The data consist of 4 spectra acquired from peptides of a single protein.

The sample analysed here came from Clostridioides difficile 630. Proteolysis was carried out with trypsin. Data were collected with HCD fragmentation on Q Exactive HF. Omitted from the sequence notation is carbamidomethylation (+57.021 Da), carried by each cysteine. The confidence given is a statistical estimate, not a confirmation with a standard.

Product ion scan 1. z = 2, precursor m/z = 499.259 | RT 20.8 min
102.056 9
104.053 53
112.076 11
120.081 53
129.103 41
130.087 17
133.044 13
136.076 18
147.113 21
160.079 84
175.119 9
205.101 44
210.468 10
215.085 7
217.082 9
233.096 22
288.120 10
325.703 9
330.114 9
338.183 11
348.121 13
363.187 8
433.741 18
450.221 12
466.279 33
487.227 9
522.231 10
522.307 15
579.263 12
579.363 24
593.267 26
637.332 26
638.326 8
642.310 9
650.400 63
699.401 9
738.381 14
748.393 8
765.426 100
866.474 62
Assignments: {"147.113": "y(1)", "466.279": "y(3)", "579.363": "y(4)", "650.400": "y(5)", "325.703": "y(5)²⁺", "765.426": "y(6)", "866.474": "y(7)", "433.741": "y(7)²⁺", "233.096": "b(2)", "348.121": "b(3)", "129.103": "y(1)-H2O", "130.087": "y(1)-NH3", "748.393": "y(6)-NH3", "215.085": "b(2)-H2O", "330.114": "b(3)-H2O", "205.101": "a(2)", "217.082": "TD internal", "288.120": "TDA internal", "104.053": "immonium M", "136.076": "immonium Y"}
Best match: MTDAIYRK
Confidence in the match: 0.99

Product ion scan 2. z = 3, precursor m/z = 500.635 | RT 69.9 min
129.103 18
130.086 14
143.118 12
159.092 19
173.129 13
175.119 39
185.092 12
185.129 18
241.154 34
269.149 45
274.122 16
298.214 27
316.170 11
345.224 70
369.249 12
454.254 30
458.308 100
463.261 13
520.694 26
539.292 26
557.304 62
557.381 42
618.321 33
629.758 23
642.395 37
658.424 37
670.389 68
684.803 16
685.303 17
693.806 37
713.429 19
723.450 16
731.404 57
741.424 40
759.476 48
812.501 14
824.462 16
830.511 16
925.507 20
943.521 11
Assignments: {"175.119": "y(1)", "345.224": "y(3)", "458.308": "y(4)", "557.381": "y(5)", "658.424": "y(6)", "759.476": "y(7)", "830.511": "y(8)", "557.304": "b(5)", "670.389": "b(6)", "741.424": "b(7)", "943.521": "b(9)", "812.501": "y(8)-H2O", "539.292": "b(5)-H2O", "824.462": "b(8)-H2O", "925.507": "b(9)-H2O", "463.261": "b(9)-H2O²⁺", "642.395": "a(6)", "713.429": "a(7)", "185.129": "IA internal"}
Best match: RLEGTIATTVLGIR
Confidence in the match: 0.99

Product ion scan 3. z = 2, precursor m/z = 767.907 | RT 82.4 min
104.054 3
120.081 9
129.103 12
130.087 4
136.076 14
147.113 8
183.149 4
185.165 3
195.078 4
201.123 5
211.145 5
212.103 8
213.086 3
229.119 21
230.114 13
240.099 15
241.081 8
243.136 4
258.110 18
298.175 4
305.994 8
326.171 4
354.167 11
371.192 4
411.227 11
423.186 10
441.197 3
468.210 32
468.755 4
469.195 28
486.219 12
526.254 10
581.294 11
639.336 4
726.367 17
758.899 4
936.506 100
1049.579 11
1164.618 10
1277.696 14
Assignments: {"147.113": "y(1)", "411.227": "y(3)", "526.254": "y(4)", "639.336": "y(5)", "726.367": "y(6)", "936.506": "y(8)", "468.755": "y(8)²⁺", "1049.579": "y(9)", "1164.618": "y(10)", "1277.696": "y(11)", "258.110": "b(2)", "371.192": "b(3)", "486.219": "b(4)", "129.103": "y(1)-H2O", "130.087": "y(1)-NH3", "240.099": "b(2)-H2O", "241.081": "b(2)-NH3", "354.167": "b(3)-NH3", "468.210": "b(4)-H2O", "469.195": "b(4)-NH3", "581.294": "b(5)-H2O", "230.114": "a(2)", "758.899": "precursor-H2O²⁺", "183.149": "IP-CO internal", "201.123": "IS internal", "211.145": "IP internal", "229.119": "LD internal", "243.136": "EL internal", "298.175": "PIS internal", "326.171": "DIP internal", "136.076": "immonium Y"}
Best match: QELDIPISIDTYK
Confidence in the match: 0.99

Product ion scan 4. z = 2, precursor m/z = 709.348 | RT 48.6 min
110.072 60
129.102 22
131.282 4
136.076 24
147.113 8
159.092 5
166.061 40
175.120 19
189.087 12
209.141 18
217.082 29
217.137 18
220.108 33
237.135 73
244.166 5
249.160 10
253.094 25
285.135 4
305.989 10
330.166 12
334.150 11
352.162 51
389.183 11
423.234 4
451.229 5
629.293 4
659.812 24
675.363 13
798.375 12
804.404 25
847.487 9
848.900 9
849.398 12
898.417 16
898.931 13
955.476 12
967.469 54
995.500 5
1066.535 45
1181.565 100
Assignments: {"175.120": "y(1)", "675.363": "y(6)", "804.404": "y(7)", "967.469": "y(8)", "1066.535": "y(9)", "1181.565": "y(10)", "659.812": "y(11)²⁺", "237.135": "b(2)", "352.162": "b(3)", "451.229": "b(4)", "334.150": "b(3)-H2O", "209.141": "a(2)", "423.234": "a(4)", "253.094": "HD internal", "110.072": "immonium H", "136.076": "immonium Y"}
Best match: VHDVYENLMAAR
Confidence in the match: 0.99

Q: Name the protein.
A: Dihydropteroate synthase (folP, Q18BX0).

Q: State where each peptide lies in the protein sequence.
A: QELDIPISIDTYK (84-96), RLEGTIATTVLGIR (227-240), VHDVYENLMAAR (248-259), MTDAIYRK (260-267).

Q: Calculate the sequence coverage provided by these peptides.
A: Covered: 47 of 267 residues = 18%.